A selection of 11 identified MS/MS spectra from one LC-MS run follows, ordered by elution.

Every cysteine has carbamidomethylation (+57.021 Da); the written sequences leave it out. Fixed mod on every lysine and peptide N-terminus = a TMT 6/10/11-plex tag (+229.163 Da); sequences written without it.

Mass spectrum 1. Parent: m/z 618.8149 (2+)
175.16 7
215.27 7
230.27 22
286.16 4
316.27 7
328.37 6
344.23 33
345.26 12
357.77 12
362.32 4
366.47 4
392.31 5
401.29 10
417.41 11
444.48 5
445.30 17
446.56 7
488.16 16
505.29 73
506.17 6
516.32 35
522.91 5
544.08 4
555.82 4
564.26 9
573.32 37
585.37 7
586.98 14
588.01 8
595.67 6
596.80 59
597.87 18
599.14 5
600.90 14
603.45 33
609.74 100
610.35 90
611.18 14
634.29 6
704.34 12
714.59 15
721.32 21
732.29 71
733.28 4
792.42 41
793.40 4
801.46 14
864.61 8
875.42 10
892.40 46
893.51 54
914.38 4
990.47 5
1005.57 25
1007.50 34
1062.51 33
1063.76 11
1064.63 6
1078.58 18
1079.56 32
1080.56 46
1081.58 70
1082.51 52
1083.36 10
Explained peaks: 175.16: y1 | 345.26: y3 | 505.29: y4 | 634.29: y5 | 721.32: y6 | 792.42: y7 | 893.51: y8 | 344.23: b1 | 445.30: b2 | 516.32: b3 | 603.45: b4 | 732.29: b5 | 892.40: b6 | 1005.57: b7 | 1062.51: b8 | 215.27: y2-17 | 328.37: y3-17 | 704.34: y6-17 | 585.37: b4-18 | 316.27: a1 | 417.41: a2 | 488.16: y4-17 or a3 | 875.42: b6-17 or y8-18 | 609.74: prec-18^2 | 506.17: y4 13C | 733.28: b5 13C | 793.40: y7 13C
Suggested sequence: NTASECLGR (0.99)
PTMs: only the fixed ones | Calculated monoisotopic mass: 1235.6131 Da | Cleavages seen: 8 of 8 | Taxon: Paratrimastix pyriformis | Order not shown by the fragments: none

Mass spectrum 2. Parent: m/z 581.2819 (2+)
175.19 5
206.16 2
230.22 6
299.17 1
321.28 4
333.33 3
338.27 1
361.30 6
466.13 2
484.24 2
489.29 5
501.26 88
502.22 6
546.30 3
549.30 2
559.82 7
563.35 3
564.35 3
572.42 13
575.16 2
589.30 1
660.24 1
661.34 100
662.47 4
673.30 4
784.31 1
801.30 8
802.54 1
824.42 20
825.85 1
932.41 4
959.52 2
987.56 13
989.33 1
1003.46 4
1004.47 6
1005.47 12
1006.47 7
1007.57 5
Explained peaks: 175.19: y1 | 338.27: y2 | 501.26: y3 | 673.30: y5 | 801.30: y6 | 361.30: b1 | 489.29: b2 | 546.30: b3 | 661.34: b4 | 824.42: b5 | 987.56: b6 | 321.28: y2-17 | 484.24: y3-17 | 333.33: a1 | 959.52: a6 | 572.42: prec-18^2 | 502.22: y3 13C | 662.47: b4 13C
Suggested sequence: MQGDYYR (0.99)
PTMs: only the fixed ones | Calculated monoisotopic mass: 1160.5487 Da | Cleavages seen: 6 of 6 | Taxon: Paratrimastix pyriformis | Order not shown by the fragments: none

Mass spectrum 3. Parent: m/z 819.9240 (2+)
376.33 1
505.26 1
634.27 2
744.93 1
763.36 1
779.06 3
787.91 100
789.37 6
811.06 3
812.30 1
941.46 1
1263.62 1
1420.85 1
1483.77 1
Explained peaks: 376.33: y1 | 505.26: y2 | 634.27: y3 | 1263.62: b10 | 811.06: prec-18^2
Suggested sequence: GGM[Oxidation]ANSIEEEK (0.90)
PTMs: oxidation on M3 | Calculated monoisotopic mass: 1637.8336 Da | Cleavages seen: 3 of 10 | Order not shown by the fragments: G1-E8

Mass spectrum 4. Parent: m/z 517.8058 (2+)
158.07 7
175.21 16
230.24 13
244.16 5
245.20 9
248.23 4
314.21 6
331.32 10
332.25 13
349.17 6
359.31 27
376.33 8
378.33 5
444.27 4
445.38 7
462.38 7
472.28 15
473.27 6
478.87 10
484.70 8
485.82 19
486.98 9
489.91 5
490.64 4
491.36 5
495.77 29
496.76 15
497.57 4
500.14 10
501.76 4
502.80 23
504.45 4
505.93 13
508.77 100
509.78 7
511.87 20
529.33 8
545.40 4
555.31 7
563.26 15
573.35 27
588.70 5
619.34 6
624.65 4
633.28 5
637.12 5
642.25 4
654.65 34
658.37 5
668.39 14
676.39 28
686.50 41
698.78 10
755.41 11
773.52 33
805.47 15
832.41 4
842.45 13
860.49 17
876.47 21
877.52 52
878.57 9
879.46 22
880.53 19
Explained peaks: 175.21: y1 | 349.17: y3 | 462.38: y4 | 563.26: y5 | 676.39: y6 | 359.31: b1 | 472.28: b2 | 573.35: b3 | 686.50: b4 | 773.52: b5 | 860.49: b6 | 158.07: y1-17 | 244.16: y2-18 | 245.20: y2-17 | 332.25: y3-17 | 555.31: b3-18 | 668.39: b4-18 | 755.41: b5-18 | 842.45: b6-18 | 331.32: a1 | 508.77: prec-18^2 | 473.27: b2 13C
Suggested sequence: ELTISSR (0.99)
PTMs: only the fixed ones | Calculated monoisotopic mass: 1033.5971 Da | Cleavages seen: 6 of 6 | Taxon: Paratrimastix pyriformis | Order not shown by the fragments: none

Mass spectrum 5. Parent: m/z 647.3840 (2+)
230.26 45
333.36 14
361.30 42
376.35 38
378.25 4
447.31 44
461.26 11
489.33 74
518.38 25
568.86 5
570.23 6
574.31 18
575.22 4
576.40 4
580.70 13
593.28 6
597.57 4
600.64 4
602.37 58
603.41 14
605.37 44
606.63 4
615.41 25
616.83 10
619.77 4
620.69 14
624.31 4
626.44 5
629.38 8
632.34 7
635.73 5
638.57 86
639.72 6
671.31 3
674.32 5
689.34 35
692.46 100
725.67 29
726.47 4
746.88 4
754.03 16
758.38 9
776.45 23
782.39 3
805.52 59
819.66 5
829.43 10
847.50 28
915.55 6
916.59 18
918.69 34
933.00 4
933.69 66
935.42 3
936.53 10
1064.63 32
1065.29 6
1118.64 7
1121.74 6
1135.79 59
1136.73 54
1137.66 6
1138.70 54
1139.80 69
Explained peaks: 376.35: y1 | 447.31: y2 | 518.38: y3 | 605.37: y4 | 692.46: y5 | 805.52: y6 | 933.69: y7 | 361.30: b1 | 489.33: b2 | 602.37: b3 | 689.34: b4 | 776.45: b5 | 847.50: b6 | 915.55: y7-18 | 916.59: y7-17 | 758.38: b5-18 | 829.43: b6-18 | 333.36: a1 | 461.26: a2 | 574.31: a3 | 638.57: prec-18^2 | 603.41: b3 13C
Suggested sequence: MQLSSAAK (0.99)
PTMs: only the fixed ones | Calculated monoisotopic mass: 1292.7528 Da | Cleavages seen: 7 of 7 | Taxon: Paratrimastix pyriformis | Order not shown by the fragments: none

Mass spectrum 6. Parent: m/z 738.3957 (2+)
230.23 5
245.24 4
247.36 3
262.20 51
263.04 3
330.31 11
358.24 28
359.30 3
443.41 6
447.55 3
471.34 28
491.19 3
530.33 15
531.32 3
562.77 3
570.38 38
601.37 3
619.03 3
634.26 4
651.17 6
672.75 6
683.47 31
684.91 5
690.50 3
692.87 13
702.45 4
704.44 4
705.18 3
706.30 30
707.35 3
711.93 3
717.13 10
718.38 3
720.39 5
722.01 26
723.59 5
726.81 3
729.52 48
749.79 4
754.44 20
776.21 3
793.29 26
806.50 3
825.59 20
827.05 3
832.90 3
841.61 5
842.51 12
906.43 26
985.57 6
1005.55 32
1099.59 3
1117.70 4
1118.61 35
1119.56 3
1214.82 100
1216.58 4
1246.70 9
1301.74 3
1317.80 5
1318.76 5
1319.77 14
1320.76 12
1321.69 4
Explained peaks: 262.20: y2 | 491.19: y5 | 651.17: y6 | 793.29: y8 | 906.43: y9 | 1005.55: y10 | 1118.61: y11 | 358.24: b1 | 471.34: b2 | 570.38: b3 | 683.47: b4 | 754.44: b5 | 825.59: b6 | 985.57: b7 | 1099.59: b9 | 1214.82: b10 | 1301.74: b11 | 634.26: y6-17 | 704.44: y7-18 | 330.31: a1 | 443.41: a2 | 729.52: prec-18^2 | 359.30: b1 13C | 1119.56: y11 13C
Suggested sequence: QIVIAACGGDSR (0.99)
PTMs: only the fixed ones | Calculated monoisotopic mass: 1474.7765 Da | Cleavages seen: 10 of 11 | Taxon: Paratrimastix pyriformis | Order not shown by the fragments: none

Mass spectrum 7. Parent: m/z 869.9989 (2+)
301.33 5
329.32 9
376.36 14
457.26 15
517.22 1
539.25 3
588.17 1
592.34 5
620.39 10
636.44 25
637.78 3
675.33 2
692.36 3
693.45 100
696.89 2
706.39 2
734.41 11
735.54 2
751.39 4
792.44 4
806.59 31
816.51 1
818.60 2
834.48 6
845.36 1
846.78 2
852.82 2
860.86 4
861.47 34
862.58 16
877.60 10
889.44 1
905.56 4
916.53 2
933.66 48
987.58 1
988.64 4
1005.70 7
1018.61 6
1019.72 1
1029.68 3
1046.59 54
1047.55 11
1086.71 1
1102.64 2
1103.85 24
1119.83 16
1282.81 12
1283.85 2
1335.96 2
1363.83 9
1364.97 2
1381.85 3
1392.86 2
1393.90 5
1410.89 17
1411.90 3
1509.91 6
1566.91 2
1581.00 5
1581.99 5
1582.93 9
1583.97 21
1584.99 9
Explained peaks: 376.36: y1 | 636.44: y3 | 693.45: y4 | 806.59: y5 | 877.60: y6 | 1005.70: y7 | 1119.83: y8 | 1282.81: y9 | 1410.89: y10 | 329.32: b1 | 457.26: b2 | 620.39: b3 | 734.41: b4 | 862.58: b5 | 933.66: b6 | 1046.59: b7 | 1103.85: b8 | 1363.83: b10 | 988.64: y7-17 | 1102.64: y8-17 | 1393.90: y10-17 | 916.53: b6-17 | 1029.68: b7-17 | 1086.71: b8-17 | 301.33: a1 | 592.34: a3 | 834.48: a5 | 905.56: a6 | 1018.61: a7 | 861.47: prec-18^2 | 735.54: b4 13C | 1047.55: b7 13C | 1283.85: y9 13C | 1364.97: b10 13C | 1411.90: y10 13C
Suggested sequence: VQYNQAIGPYK (0.99)
PTMs: only the fixed ones | Calculated monoisotopic mass: 1737.9820 Da | Cleavages seen: 9 of 10 | Order not shown by the fragments: P9-Y10

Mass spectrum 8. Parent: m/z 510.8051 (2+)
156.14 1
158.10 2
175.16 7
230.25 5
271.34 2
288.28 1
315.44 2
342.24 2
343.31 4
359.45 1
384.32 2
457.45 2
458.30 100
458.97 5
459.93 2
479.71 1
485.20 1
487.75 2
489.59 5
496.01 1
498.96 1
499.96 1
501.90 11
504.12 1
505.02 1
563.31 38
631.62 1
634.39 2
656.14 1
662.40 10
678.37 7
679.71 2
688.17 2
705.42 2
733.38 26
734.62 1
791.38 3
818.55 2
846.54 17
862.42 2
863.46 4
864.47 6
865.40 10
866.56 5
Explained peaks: 175.16: y1 | 563.31: y5 | 678.37: y6 | 343.31: b1 | 458.30: b2 | 662.40: b4 | 733.38: b5 | 846.54: b6 | 271.34: y2-17 | 342.24: y3-17 | 501.90: prec-18^2
Suggested sequence: LDGFALR (0.98)
PTMs: only the fixed ones | Calculated monoisotopic mass: 1019.5967 Da | Cleavages seen: 5 of 6 | Taxon: Paratrimastix pyriformis | Order not shown by the fragments: G3-F4

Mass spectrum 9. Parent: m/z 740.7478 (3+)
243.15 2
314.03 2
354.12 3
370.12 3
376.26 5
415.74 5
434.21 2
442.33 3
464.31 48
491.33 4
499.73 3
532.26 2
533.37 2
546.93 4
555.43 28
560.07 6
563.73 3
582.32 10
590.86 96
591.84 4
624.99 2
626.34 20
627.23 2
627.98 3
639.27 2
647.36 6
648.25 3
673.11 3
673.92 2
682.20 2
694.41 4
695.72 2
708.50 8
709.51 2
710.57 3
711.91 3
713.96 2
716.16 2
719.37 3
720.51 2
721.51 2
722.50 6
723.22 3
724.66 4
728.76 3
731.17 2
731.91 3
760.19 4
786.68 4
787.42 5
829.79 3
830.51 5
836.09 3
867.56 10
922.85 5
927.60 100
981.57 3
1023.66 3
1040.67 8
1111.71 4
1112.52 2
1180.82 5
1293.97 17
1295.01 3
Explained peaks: 830.51: y6 | 927.60: y7 | 464.31: y7^2 | 1040.67: y8 | 1111.71: y9 | 626.34: b4 | 867.56: b6 | 1180.82: b9 | 590.86: b9^2 | 1293.97: b10 | 555.43: b3 or b8^2 | 627.23: b4 13C | 1112.52: y9 13C | 1295.01: b10 13C
Suggested sequence: VILALQNQAIPPNCHFR (0.99)
PTMs: only the fixed ones | Calculated monoisotopic mass: 2219.2200 Da | Cleavages seen: 6 of 16 | Taxon: Paratrimastix pyriformis | Order not shown by the fragments: V1-A4, L5-Q6, N7-Q8, P12-R17

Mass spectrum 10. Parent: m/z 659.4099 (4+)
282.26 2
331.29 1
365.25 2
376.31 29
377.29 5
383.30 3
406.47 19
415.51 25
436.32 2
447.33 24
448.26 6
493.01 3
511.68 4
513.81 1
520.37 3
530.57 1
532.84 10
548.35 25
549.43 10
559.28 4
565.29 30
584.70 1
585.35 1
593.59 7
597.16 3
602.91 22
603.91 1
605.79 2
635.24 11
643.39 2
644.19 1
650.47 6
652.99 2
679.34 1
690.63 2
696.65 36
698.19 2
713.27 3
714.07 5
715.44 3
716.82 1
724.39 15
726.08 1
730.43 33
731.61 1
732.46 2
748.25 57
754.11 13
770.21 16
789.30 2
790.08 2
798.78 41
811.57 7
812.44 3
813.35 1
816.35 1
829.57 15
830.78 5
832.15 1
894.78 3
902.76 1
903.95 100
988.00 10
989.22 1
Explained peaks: 376.31: y1 | 447.33: y2 | 548.35: y3 | 829.57: y6 | 415.51: y6^2 | 520.37: y8^2 | 493.01: b5^2 | 770.21: b10^2 | 798.78: b11^2 | 903.95: b13^2 | 988.00: b15^2 | 715.44: y5-17 | 811.57: y6-18 | 377.29: y1 13C | 448.26: y2 13C | 549.43: y3 13C
Suggested sequence: KGINLPQTDLGPLPALTAK (0.99)
PTMs: only the fixed ones | Calculated monoisotopic mass: 2633.6089 Da | Cleavages seen: 8 of 18 | Order not shown by the fragments: K1-L5, P6-L10, P12-L13, P14-A15

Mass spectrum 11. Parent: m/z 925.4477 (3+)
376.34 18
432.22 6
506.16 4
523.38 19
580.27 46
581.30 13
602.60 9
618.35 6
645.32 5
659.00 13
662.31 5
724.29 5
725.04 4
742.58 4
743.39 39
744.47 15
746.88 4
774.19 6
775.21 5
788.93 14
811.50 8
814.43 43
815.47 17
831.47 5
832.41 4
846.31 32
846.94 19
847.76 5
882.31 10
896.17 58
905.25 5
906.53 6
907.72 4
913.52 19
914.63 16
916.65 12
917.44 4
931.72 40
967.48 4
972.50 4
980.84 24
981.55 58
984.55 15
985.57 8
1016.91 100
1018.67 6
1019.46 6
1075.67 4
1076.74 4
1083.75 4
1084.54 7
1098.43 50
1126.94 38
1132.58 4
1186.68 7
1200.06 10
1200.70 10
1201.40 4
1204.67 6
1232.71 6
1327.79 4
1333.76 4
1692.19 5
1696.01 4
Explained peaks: 376.34: y1 | 523.38: y2 | 580.27: y3 | 743.39: y4 | 814.43: y5 | 913.52: y6 | 984.55: y7 | 1083.75: y8 | 1327.79: y10 | 432.22: b2 | 662.31: b4 | 602.60: b8^2 | 659.00: b9^2 | 724.29: b10^2 | 788.93: b11^2 | 846.31: b12^2 | 896.17: b13^2 | 931.72: b14^2 | 980.84: b15^2 | 1016.91: b16^2 | 1098.43: b17^2 | 1126.94: b18^2 | 1200.06: b19^2 | 967.48: y7-17 | 581.30: y3 13C | 744.47: y4 13C | 815.47: y5 13C | 985.57: y7 13C
Suggested sequence: SDVMHECDLMEDVAVAYGFK (0.99)
PTMs: only the fixed ones | Calculated monoisotopic mass: 2773.3167 Da | Cleavages seen: 14 of 19 | Taxon: Paratrimastix pyriformis | Order not shown by the fragments: S1-D2, V3-M4, H5-D8

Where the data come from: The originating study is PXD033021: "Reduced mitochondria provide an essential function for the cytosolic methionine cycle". The origin of the sample is Paratrimastix pyriformis. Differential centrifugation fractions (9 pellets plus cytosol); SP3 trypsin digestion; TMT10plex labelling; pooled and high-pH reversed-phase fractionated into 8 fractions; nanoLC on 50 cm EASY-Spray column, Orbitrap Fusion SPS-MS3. Conditions of this sample: material: cells; tmt channels: differential centrifugation subcellular fractions (LOPIT). Protease used: trypsin. Fragmentation by CID; spectra measured on Orbitrap Fusion. The fragment scans are low resolution (about ±0.5 m/z).